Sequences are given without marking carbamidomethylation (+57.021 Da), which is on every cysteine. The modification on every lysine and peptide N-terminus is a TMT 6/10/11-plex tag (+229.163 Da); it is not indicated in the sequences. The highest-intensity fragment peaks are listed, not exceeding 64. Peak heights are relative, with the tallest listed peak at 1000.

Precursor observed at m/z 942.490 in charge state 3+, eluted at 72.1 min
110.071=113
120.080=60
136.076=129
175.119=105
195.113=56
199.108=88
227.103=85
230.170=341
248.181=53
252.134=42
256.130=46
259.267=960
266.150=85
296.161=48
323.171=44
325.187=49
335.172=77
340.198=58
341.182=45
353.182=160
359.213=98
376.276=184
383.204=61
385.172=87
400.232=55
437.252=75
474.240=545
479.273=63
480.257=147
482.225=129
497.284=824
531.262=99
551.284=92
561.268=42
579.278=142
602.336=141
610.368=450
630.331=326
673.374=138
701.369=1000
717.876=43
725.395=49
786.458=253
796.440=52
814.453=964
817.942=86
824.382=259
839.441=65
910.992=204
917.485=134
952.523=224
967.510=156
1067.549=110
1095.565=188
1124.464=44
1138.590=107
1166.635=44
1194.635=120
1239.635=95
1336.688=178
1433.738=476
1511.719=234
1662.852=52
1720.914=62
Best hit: EN[+0.9840]GVALPPASPEPPTADLNDIPPGAR (high, 99%)
Modified residues: deamidation on N2
Formula: C121[13C]4H198N31[15N]O42
Calculated monoisotopic mass: 2824.4446 Da
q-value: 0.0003
From protein: Uncharacterized protein YvdQ (yvdQ, O06998)
Position in protein: 71-96
Observed mass: 2824.448 Da
Interpreted peaks:
y1 175.119
int. PP 195.113
int. PT 199.108
int. PE 227.103
intact tag 230.170
int. PPG 252.134
int. PAS 256.130
int. PPA 266.150
int. PPT 296.161
int. PPGA 323.171
int. PPAS 353.182
b1 359.213
y4-NH3 383.204
int. ASPE 385.172
y4 400.232
b2 474.240
y5-NH3 480.257
int. PASPE 482.225
y5 497.284
b3 531.262
int. PPASPE 579.278
a4 602.336
y6 610.368
b4 630.331
a5 673.374
b5 701.369
y7 725.395
a6 786.458
b6-H2O 796.440
b6 814.453
y8 839.441
y9 952.523
y10 1067.549
y11 1138.590
b10 1166.635
y12 1239.635
y13 1336.688
y14 1433.738

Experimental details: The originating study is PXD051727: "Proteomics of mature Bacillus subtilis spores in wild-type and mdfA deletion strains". The sample was taken from Bacillus subtilis PY79. Experimental condition: strain: PY79; material: mature spores; extract: high pH reversed-phase peptide fraction; fraction: 2. Proteins were subjected to digestion with trypsin. MS used: Orbitrap Fusion.